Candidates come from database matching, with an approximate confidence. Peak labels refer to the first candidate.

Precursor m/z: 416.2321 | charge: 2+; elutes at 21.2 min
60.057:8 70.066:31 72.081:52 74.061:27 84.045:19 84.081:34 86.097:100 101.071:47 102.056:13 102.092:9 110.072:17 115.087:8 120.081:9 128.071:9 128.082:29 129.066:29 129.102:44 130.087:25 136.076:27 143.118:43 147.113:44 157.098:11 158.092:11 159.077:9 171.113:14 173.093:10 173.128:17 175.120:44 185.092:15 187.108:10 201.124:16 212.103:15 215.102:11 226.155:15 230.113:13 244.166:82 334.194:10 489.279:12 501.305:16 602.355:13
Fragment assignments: y1 (147.113) | y2 (244.166) | y5 (501.305) | y6 (602.355) | b2 (129.066) | b3 (230.113) | y1-H2O (129.102) | y1-NH3 (130.087) | y2-H2O (226.155) | b3-H2O (212.103) | a2 (101.071) | Imm-P (70.066) | Imm-V (72.081) | Imm-T (74.061) | Imm-K-NH3 (84.081)
Proposed peptide: GATTASVPK (high)
Modifications: none
Monoisotopic mass: 830.4498 Da
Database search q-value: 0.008
Organism: Caenorhabditis elegans
Residues whose order the peaks leave open: G1-A2, A5-V7

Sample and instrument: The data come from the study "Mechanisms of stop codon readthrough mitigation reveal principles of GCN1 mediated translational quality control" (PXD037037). Organisms in this study: Caenorhabditis elegans and Homo sapiens. The enzyme used for digestion was trypsin. The fragmentation method was HCD, and the measurements were made on Q Exactive HF.